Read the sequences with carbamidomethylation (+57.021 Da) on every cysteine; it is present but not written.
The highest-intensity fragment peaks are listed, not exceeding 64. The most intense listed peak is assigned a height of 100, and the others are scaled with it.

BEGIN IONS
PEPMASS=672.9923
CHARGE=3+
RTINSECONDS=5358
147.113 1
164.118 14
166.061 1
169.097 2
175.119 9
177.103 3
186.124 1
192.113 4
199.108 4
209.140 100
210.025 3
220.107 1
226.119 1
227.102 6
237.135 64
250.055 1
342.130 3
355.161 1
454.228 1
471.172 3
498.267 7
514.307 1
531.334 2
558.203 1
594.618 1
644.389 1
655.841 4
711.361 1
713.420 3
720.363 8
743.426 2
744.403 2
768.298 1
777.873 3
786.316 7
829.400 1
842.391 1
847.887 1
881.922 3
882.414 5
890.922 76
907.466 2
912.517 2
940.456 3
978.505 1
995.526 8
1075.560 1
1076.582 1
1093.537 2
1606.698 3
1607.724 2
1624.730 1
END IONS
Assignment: HVPEDESLDAYTESLRR - 0.99
Mass error: +0.1 ppm
Intensity explained: 83%
Bond coverage: 9 of 16
Protein's organism: Leishmania tarentolae
Residues whose order the peaks leave open: S7-D9, A10-E13, S14-R16
Fragment annotation:
175.119	y1
199.108	PE-CO internal
209.140	a2
227.102	PE internal
237.135	b2
342.130	PED internal
471.172	PEDE internal
498.267	y8++
514.307	y4-NH3
531.334	y4
558.203	PEDES internal
655.841	y11++
711.361	y12-H2O++
720.363	y12++
744.403	y6-NH3
777.873	y13++
842.391	y14++
881.922	y15-H2O++
882.414	y15-NH3++
890.922	y15++
907.466	y7-NH3
940.456	y16++
978.505	y8-NH3
995.526	y8
1093.537	y9-NH3

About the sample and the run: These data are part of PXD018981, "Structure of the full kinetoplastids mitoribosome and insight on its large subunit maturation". The study's record names Leishmania tarentolae and Trypanosoma cruzi cruzi. enzyme=trypsin. Measured on Q Exactive (HCD).